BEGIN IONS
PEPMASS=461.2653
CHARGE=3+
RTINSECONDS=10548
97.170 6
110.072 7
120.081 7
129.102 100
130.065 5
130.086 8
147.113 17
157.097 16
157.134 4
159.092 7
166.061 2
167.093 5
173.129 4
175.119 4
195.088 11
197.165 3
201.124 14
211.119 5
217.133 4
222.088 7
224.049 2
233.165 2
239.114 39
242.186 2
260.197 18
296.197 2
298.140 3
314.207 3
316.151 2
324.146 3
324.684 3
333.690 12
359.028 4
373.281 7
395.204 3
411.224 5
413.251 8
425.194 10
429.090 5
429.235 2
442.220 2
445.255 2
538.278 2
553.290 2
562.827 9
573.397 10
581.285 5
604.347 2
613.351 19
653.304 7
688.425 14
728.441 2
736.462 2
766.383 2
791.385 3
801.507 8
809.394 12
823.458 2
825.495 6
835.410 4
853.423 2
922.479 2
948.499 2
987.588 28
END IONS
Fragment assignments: 110.07 Imm-H; 129.10 a2; 130.09 y1-NH3; 147.11 y1; 157.10 b2; 159.09 Imm-W; 173.13 VT-CO internal; 201.12 VT internal; 211.12 TH-CO internal; 239.11 TH internal; 242.19 y2-H2O; 260.20 y2; 296.20 ISI-H2O internal; 298.14 DIS-H2O internal; 314.21 ISI internal; 316.15 DIS internal; 324.15 HW internal; 373.28 y3; 395.20 b4; 425.19 THW internal; 429.24 LDIS internal; 538.28 THWL internal; 553.29 a5; 562.83 y9++; 573.40 y5; 581.29 b5; 604.35 y10-H2O++; 613.35 y10++; 688.43 y6; 791.39 b7-H2O; 801.51 y7; 809.39 b7; 922.48 b8; 987.59 y8
Peptide call: GVTHWLDISIIK, probability 99%
Modified residues: none
Elemental formula: C65H104N16O17
Monoisotopic mass: 1380.7765 Da
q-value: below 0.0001
Protein match: Protein unc-13 homolog 4B (stac, Q9VBY8)
Residues: 670-681

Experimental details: In terms of species, the sample is from Drosophila melanogaster. Proteolytic enzyme: trypsin. Peptides were fragmented with HCD and the spectra were recorded on Q Exactive Plus.